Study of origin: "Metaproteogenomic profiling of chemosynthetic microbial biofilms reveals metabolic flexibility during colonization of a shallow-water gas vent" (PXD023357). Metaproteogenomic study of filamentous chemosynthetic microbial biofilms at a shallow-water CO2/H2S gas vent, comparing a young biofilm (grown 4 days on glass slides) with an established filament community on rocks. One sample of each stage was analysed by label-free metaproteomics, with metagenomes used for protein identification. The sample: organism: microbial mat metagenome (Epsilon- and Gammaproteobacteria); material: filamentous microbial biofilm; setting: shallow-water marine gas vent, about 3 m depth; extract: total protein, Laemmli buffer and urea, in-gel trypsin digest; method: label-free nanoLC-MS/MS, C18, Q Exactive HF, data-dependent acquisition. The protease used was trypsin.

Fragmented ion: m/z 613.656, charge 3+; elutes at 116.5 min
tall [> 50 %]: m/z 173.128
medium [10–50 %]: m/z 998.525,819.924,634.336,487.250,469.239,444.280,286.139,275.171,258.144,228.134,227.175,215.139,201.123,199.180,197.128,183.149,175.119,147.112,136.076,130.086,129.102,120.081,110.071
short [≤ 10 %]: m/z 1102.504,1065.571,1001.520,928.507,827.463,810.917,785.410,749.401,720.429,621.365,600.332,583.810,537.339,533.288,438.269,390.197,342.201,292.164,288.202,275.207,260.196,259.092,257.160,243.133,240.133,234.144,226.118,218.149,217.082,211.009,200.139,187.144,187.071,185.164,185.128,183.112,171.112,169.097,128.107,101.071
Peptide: SLEEITTHYIDVYKK
P(correct): 0.99
Elemental formula: C84H131N19O27
Theoretical neutral mass: 1837.9462 Da
Explained intensity: 44%
Cleavages seen: 9 of 14
Neutral mass: 1837.946 Da
Ion assignments: 173.128: a2, 129.102: y1-H2O, 136.076: immonium Y, 147.112: y1, 201.123: b2, 110.071: immonium H, 130.086: y1-NH3, 819.924: y13²⁺, 634.336: y10²⁺, 928.507: y7, 183.112: b2-H2O, 275.207: y2, 810.917: y13-H2O²⁺, 583.810: y9²⁺, 533.288: y8²⁺, 438.269: y3, 537.339: y4, 1065.571: y8